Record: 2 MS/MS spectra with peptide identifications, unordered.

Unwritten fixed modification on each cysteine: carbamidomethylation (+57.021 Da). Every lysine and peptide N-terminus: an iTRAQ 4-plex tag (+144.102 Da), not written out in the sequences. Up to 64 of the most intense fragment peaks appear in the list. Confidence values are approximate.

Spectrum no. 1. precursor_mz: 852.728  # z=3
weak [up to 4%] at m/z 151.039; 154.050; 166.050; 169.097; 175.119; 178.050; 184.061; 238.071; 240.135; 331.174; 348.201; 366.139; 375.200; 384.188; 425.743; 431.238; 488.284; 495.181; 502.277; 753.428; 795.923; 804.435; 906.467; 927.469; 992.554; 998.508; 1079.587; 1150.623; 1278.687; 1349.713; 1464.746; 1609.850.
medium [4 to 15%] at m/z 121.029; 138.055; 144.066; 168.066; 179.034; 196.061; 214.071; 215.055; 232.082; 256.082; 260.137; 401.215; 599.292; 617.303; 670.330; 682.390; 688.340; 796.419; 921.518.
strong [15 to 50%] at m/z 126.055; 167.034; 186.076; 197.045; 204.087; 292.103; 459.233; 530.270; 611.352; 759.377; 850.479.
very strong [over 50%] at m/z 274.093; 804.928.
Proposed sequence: DAQAS[Glycan:O-HexNAc1Hex1NeuAc2]AAPAAPLPER
Confidence in the match: probable, 90%
Source protein: Equilibrative nucleoside transporter 1 (SLC29A1, Q99808)
Peak labels: 274.093: NeuAc-H2O oxonium; 804.928: Y0++; 850.479: y8+; 759.377: b7+; 204.087: HexNAc oxonium; 292.103: NeuAc oxonium; 186.076: HexNAc-H2O oxonium; 611.352: y5+; 530.270: b4+; 459.233: b3+; 688.340: b6+; 670.330: b6-H2O+; 921.518: y9+; 617.303: b5+; 138.055: HexNAc fragment oxonium; 144.066: HexNAc fragment oxonium; 401.215: y3+; 260.137: b1+; 599.292: b5-H2O+; 682.390: y6+; 168.066: HexNAc-2H2O oxonium; 175.119: y1+; 992.554: y10+; 384.188: y3-NH3+; 431.238: a3+; 1150.623: y12+; 366.139: HexHexNAc oxonium; 240.135: int AAP; 331.174: b2+; 753.428: y7+; 425.743: y8++; 169.097: int AP; 1349.713: y14+; 1079.587: y11+; 906.467: Y1++; 927.469: b9+; 1278.687: y13+; 502.277: a4+; 998.508: b10+

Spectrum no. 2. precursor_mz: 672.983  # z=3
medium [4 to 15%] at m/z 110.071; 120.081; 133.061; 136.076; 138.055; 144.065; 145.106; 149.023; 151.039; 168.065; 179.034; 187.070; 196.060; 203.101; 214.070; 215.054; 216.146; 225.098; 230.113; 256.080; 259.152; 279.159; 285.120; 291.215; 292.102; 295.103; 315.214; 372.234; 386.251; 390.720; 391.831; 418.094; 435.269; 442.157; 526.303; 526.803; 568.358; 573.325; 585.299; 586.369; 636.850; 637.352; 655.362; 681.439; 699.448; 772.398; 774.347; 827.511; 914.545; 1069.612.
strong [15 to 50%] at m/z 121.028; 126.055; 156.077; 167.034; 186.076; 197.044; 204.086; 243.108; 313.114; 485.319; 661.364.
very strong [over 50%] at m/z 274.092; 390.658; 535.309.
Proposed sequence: AVAVTLQSH with O-linked sugar of composition HexNAc1Hex1NeuAc2 (+947.323 Da); the site is not settled
Confidence in the match: probable, 90%
Peak labels: 535.309: Y0++; 274.092: NeuAc-H2O oxonium; 156.077: y1+; 204.086: HexNAc oxonium; 186.076: HexNAc-H2O oxonium; 485.319: b4+; 243.108: y2+; 386.251: b3+; 292.102: NeuAc oxonium; 568.358: b5-H2O+; 586.369: b5+; 681.439: b6-H2O+; 138.055: HexNAc fragment oxonium; 827.511: b7+; 1069.612: Y0+; 585.299: y5+; 110.071: H immonium; 637.352: Y1++ M+1; 636.850: Y1++; 315.214: b2+; 225.098: y2-H2O+; 216.146: b1+; 144.065: HexNAc fragment oxonium; 699.448: b6+; 914.545: b8+; 168.065: HexNAc-2H2O oxonium

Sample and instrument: The analysed material came from Homo sapiens. Quantitative proteomics comparing a metastatic clone of the colorectal cancer cell line HCT116 with its non-metastatic parent clone. Samples were iTRAQ 4-plex labelled (metastatic: 116/117. Sample conditions: strain: HCT116; material: cells; health: colorectal cancer; itraq mix: metastatic clone (116, 117) vs non-metastatic parent clone (114, 115). Enzyme: trypsin. The spectra were recorded on LTQ Orbitrap Velos.